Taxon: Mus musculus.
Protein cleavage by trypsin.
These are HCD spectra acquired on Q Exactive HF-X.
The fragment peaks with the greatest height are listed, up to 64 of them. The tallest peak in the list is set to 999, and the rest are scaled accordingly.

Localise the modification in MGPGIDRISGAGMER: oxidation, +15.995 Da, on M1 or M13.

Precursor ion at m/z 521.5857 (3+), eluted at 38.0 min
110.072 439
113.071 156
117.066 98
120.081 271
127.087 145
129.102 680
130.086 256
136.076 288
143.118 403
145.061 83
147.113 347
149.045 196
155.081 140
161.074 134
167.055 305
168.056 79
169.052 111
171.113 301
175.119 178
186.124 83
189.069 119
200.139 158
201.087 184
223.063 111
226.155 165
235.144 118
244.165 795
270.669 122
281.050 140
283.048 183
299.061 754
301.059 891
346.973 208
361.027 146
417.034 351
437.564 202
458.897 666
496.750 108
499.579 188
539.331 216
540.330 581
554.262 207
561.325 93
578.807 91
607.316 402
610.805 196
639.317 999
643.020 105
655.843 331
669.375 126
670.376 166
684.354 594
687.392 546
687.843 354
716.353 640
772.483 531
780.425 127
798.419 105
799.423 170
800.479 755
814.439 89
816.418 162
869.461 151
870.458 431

There is a fit between y(12)^2 at 639.317, y(13)^2 at 687.843 and y(14)^2 at 716.353 and M13, and none between y(12)^2 at 639.317, y(13)^2 at 687.843 and y(14)^2 at 716.353 and M1. MGPGIDRISGAGM[Oxidation]ER, modified at M13.

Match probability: 0.99
Peak identities:
639.32 → y(12)^2
458.90 → y(13)^3
716.35 → y(14)^2
684.35 → y(14)-CH4SO^2
607.32 → y(12)-CH4SO^2
687.84 → y(13)^2
655.84 → y(13)-CH4SO^2
554.26 → y(10)^2
610.81 → y(11)^2
175.12 → y(1)
161.07 → a(2)
189.07 → b(2)
496.75 → y(9)^2
578.81 → y(11)-CH4SO^2